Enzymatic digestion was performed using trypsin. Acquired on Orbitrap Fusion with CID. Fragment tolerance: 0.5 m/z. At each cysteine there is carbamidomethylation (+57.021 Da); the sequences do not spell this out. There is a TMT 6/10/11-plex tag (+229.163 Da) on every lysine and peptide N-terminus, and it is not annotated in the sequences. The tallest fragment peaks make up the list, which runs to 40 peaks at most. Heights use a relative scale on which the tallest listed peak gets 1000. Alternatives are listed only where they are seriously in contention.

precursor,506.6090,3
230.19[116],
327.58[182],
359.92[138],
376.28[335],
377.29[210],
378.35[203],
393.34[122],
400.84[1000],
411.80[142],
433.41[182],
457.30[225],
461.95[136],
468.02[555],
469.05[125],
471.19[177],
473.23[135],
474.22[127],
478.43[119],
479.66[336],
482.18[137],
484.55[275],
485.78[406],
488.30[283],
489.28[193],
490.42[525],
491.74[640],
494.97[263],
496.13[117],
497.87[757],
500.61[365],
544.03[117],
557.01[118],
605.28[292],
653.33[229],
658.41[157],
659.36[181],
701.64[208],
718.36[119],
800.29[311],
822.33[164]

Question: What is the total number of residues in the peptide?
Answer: It has 8 residues.

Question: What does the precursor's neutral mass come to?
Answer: 1516.805 Da [(m/z − 1.00728) × 3].

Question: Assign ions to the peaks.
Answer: 376.28 -> y1+; 490.42 -> y2+; 605.28 -> y3+; 718.36 -> y4+; 359.92 -> y4++; 433.41 -> y5++; 653.33 -> b3+; 800.29 -> b4+; 400.84 -> b4++; 457.30 -> b5++; 473.23 -> y2-NH3+; 500.61 -> p-H2O+++

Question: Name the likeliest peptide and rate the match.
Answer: M[Oxidation]YLM[Oxidation]LDNK
Match confidence: high, 99%

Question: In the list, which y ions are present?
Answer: y1, y2, y3, y4 and y5.

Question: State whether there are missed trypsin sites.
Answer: The peptide contains none.

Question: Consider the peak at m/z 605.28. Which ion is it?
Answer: Peak m/z 605.28 -> y3+: the last 3 residues (DNK), charge 1+.

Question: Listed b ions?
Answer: b3, b4 and b5.